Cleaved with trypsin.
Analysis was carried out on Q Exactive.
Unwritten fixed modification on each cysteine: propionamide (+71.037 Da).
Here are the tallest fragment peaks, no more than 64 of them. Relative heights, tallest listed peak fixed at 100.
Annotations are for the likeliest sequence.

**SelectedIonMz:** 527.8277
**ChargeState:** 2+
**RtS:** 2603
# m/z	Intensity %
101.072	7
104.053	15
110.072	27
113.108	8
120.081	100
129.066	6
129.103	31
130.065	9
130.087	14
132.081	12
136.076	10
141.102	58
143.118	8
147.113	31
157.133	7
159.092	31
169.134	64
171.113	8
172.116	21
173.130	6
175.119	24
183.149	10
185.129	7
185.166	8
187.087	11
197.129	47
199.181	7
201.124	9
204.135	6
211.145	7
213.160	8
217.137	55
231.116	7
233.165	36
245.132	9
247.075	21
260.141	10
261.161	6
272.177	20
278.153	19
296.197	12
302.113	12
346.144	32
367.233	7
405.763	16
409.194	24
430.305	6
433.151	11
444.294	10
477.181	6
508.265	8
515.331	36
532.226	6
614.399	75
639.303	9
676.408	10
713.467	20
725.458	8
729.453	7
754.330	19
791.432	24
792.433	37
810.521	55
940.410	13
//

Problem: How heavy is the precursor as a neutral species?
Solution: First m/z − 1.00728, then × 2: 1053.641 Da.

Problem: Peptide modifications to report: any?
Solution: Nope.

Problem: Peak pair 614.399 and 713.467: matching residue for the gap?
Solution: The gap equals 99.068 and corresponds to valine (V), which has a residue mass of 99.068.

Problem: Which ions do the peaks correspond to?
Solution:
104.05 → imm. M
175.12 → y1
217.14 → a2
245.13 → b2
296.20 → internal PVV
367.23 → internal PVVA
405.76 → y8^2
444.29 → y4
515.33 → y5
614.40 → y6
713.47 → y7
810.52 → y8

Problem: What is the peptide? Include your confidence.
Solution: MIPVVALVGR (very high)